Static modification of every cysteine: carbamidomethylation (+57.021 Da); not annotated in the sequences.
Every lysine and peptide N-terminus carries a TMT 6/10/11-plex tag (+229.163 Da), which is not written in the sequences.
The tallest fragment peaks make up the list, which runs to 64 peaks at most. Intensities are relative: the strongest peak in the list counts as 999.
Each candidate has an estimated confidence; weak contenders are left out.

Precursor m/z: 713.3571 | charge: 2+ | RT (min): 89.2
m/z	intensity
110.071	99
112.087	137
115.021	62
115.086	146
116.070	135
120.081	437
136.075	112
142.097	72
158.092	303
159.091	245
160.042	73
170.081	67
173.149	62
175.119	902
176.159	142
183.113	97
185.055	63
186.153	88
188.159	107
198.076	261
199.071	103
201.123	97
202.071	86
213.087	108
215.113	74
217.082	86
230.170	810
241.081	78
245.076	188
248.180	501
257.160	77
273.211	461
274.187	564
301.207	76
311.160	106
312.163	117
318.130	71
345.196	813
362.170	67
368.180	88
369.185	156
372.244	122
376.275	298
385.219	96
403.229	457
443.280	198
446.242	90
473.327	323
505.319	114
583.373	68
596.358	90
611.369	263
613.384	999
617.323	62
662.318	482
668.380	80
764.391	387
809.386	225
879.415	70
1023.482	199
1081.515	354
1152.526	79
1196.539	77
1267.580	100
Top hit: N(deam)TTDFVDEVR
Reliability: 99%
Molecular formula: C58[13C]4H97N14[15N]O23
Matched intensity: 52%
Cleavages seen: 8 of 9
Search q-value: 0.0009
Protein: Ribonuclease P protein subunit p38 (RPP38, P78345)
Residues: 185-194
Order taken from the database: V6-D7
Fragment assignments: 175.12 is y1 +R, 274.19 is y2 +V, 403.23 is y3 +E, 617.32 is y5 +VD, 764.39 is y6 +F, 879.42 is y7 +D, 1081.52 is y9 +TT, 345.20 is b1 +N(deam), 446.24 is b2 +T, 662.32 is b4 +TD, 809.39 is b5 +F, 1023.48 is b7 +VD, 1152.53 is b8 +E, 158.09 is y1-NH3, 257.16 is y2-NH3, 385.22 is y3-H2O, 199.07 is int TD-H2O, 217.08 is int TD, 245.08 is int DE, 318.13 is int TTD, 362.17 is int DFV, 112.09 is imm. R-NH3, 120.08 is imm. F, 230.17 is intact tag

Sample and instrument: The sample originates from Homo sapiens. Sample details: strain: MIA PaCa-2; material: cells. Enzyme: trypsin. Run on Q Exactive.